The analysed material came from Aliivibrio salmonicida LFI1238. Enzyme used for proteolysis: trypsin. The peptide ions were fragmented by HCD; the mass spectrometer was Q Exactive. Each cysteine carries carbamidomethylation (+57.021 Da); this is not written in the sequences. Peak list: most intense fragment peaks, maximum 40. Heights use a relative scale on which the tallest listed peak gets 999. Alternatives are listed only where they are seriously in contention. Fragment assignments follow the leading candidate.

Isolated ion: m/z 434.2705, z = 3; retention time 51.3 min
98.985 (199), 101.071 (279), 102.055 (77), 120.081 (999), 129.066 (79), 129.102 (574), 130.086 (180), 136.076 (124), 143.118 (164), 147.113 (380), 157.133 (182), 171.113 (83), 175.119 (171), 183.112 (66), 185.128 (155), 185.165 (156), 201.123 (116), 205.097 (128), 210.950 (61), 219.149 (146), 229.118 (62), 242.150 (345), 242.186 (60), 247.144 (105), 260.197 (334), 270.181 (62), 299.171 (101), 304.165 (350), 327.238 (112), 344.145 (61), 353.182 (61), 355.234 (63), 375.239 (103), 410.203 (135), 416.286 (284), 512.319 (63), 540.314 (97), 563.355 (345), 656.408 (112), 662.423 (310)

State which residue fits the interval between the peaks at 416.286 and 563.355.
The interval measures 147.069 and matches phenylalanine (F), residue mass 147.068.

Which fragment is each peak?
147.113 (y1+); 260.197 (y2+); 416.286 (y4+); 563.355 (y5+); 662.423 (y6+); 185.128 (b2+); 242.150 (b3+); 355.234 (b4+); 540.314 (b6+); 129.102 (y1-H2O+); 130.086 (y1-NH3+); 242.186 (y2-H2O+); 157.133 (a2+); 327.238 (a4+); 512.319 (a6+); 129.066 (AG internal); 143.118 (GL-CO internal); 171.113 (GL internal); 205.097 (FG internal); 219.149 (VF-CO internal); 247.144 (VF internal); 270.181 (GVL internal); 299.171 (GLQ internal); 304.165 (VFG internal); 101.071 (Q immonium); 120.081 (F immonium)

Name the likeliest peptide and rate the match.
1. LAGLQGVVFGVLK: very high, 99%

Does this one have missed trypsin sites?
None.

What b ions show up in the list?
b2, b3, b4 and b6.

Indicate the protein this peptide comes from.
PF03932 family protein CutC (cutC, B6EK72), residues 85 to 97.

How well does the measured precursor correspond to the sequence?
The m/z calculates to 434.2711, so the error is -1.4 ppm.